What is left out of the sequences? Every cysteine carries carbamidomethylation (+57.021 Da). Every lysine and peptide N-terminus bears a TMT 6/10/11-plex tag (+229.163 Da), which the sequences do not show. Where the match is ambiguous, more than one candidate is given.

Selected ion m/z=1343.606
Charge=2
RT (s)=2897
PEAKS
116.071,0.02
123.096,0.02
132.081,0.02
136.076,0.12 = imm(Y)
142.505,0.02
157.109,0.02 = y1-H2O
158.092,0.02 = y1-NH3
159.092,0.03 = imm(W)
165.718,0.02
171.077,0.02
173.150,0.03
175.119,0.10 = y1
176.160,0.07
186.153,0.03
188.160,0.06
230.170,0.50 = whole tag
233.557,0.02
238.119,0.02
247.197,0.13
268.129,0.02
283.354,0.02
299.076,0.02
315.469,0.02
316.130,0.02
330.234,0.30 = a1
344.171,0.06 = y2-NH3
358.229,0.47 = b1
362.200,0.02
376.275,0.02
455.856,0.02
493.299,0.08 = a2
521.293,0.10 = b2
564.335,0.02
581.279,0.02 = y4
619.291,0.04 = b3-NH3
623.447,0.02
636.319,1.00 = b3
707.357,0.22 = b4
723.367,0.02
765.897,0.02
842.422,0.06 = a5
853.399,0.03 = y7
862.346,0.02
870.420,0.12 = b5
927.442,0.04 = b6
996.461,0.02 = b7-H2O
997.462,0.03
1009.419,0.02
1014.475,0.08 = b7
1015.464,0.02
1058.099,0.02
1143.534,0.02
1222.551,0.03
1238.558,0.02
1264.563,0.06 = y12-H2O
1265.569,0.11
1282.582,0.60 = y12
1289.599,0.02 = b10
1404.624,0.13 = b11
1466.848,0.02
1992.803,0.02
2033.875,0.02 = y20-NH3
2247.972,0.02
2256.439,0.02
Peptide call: QYDAYGSAGFDPGTSSSGQGYWR
Match confidence: confident
Runners-up: none found
Molecular formula: C116[13C]4H165N30[15N]O40 | Bond coverage: 12 of 22 | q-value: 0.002 | From protein: DnaJ homolog subfamily A member 3, mitochondrial (Dnaja3, Q99M87) | Location: 153-175 | Residues whose order the peaks leave open: A8-F10, P12-S16, S17-Q19, G20-W22

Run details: The origin of the sample is Mus musculus. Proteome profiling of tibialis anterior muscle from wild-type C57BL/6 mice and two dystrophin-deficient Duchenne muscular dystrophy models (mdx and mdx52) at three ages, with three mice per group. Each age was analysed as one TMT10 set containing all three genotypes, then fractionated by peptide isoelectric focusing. Experimental condition: strain: C57BL/6 background; material: tibialis anterior muscle; health: mixed: healthy and Duchenne muscular dystrophy models; time: 16 weeks of age; multiplexed genotypes: wild type, mdx, mdx52 (3 mice each); fraction: IEF fraction 20. Enzymatic digestion was performed using trypsin. MS/MS on Q Exactive, fragmentation by HCD.